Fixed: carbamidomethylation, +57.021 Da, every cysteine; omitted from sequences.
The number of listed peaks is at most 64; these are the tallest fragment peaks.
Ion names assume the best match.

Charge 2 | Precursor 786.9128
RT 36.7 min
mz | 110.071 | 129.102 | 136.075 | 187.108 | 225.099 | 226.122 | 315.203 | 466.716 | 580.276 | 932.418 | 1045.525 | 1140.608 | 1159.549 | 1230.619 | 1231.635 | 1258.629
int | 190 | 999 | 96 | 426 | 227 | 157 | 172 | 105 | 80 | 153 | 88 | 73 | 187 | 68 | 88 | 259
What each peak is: 187.108 y(2) +PA; 315.203 y(3) +K; 1140.608 y(12); 225.099 b(2) +HS; 932.418 b(9); 466.716 b(9)++; 1045.525 b(10) +L; 1159.549 b(12) +GG; 580.276 b(12)++; 1258.629 b(13) +V; 1230.619 a(13); 110.071 imm(H)
Interpretation: HSHAGELEALGGVKPA
Confidence in the match: 0.90
PTMs: none
Precursor error: +3.5 ppm
Bond coverage: 7 of 15
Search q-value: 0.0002
Source protein: Band 3 anion transport protein (SLC4A1, P02730)
Protein positions: 161-176
Protein's organism: Homo sapiens
Observed mass: 1571.811 Da
Peptide ends: one end was not made by the enzyme
Residues the ladder does not order: H1-S2, H3-A4, G5-A9, P15-A16

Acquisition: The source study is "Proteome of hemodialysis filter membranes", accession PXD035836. The sample material stems from Homo sapiens. Recorded for this sample: material: hemodialysis membrane eluate; clinical group: end stage renal disease; treatment: hemodialysis; extract: chaotropic buffer elution; time: day 5; method: Orbitrap Exploris 480 with FAIMS. Digest: trypsin. These are HCD spectra.